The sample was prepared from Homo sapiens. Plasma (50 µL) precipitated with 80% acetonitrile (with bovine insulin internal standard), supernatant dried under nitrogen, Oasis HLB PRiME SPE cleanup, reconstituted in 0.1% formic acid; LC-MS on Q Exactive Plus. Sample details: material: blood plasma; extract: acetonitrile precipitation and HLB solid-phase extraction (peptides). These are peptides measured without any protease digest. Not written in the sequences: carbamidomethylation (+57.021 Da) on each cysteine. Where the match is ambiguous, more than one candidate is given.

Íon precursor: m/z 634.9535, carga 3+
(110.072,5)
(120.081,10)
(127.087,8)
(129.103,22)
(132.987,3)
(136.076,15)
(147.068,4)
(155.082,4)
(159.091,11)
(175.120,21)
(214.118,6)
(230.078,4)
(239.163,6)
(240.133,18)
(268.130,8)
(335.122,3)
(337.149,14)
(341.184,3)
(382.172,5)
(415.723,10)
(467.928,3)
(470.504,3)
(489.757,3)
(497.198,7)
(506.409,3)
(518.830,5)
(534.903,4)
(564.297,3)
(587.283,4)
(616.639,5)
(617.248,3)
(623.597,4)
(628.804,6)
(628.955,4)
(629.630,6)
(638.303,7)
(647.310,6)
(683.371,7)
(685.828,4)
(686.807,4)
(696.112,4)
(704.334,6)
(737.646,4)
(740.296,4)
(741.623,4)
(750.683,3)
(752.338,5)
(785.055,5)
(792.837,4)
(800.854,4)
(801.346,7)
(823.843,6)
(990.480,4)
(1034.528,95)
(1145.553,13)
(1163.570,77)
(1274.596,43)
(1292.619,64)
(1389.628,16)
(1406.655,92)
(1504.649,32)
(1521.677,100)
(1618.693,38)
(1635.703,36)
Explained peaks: y1 +R (175.120), y6 (683.371), y7(2+) +F (415.723), y9 +GF (1034.528), y10 +E (1163.570), y11 +E (1292.619), y12 +N (1406.655), y13 +D (1521.677), y14 +N (1635.703), b3 +(pyro)-QGV (268.130), b4 +N (382.172), b5 +D (497.198), b7 +NE (740.296), y10-H2O (1145.553), y11-H2O (1274.596), y11-NH3(2+) (638.303), y12-NH3 (1389.628), y13-NH3 (1504.649), y13-H2O(2+) (752.338), y14-NH3 (1618.693), a3 (240.133), precursor-H2O(3+) (628.955), internal-VN (214.118), internal-ND (230.078), imm. H (110.072), imm. F (120.081)
Proposed sequence: (pyro)-QGVNDNEEGFFSARGHR, near certain, 99%
Monoisotopic mass: 1901.8405 Da; Explained intensity: 78%; Bonds covered: 9 of 16; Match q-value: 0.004; Residues the ladder does not order: Q1-V3, G9-F10, S12-H16